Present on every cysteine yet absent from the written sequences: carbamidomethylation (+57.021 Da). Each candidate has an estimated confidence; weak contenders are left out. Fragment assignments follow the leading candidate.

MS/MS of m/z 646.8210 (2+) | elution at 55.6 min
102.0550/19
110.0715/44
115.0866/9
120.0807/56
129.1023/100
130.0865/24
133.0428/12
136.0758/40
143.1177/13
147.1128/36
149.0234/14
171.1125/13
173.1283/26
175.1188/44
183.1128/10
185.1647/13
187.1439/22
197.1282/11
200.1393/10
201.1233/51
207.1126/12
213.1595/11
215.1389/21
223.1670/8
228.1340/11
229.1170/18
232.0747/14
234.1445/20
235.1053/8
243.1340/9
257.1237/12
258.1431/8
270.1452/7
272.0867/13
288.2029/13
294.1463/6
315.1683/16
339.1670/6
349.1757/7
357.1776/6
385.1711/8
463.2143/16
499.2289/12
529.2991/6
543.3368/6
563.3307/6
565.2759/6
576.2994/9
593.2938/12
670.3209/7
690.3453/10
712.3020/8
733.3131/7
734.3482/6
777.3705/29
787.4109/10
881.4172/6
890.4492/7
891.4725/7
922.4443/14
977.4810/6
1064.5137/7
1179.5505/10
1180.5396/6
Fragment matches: 147.1128 is y1 +K, 234.1445 is y2 +S, 349.1757 is y3 +D, 463.2143 is y4 +N, 576.2994 is y5 +L, 690.3453 is y6 +N, 777.3705 is y7 +S, 890.4492 is y8 +L, 977.4810 is y9 +S, 1064.5137 is y10 +S, 1179.5505 is y11 +N(deam), 229.1170 is b2 +IN(deam), 129.1023 is y1-H2O, 130.0865 is y1-NH3, 385.1711 is b4-H2O, 201.1233 is a2, 315.1683 is int. LSN
Leading candidate: IN(deam)SSLSNLNDSK
Estimated confidence: confident, 99%
PTMs: deamidation on N2
Monoisotopic mass: 1291.6256 Da
Mass error: +1.4 ppm
Matched intensity: 37%
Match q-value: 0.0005
Precursor neutral mass: 1291.627 Da
Order taken from the database: none

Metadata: Source organism: Schistosoma mansoni. Recorded for this sample: material: male head; time: adult, 45 days after mouse infection; sex: male. The peptides result from digestion with trypsin.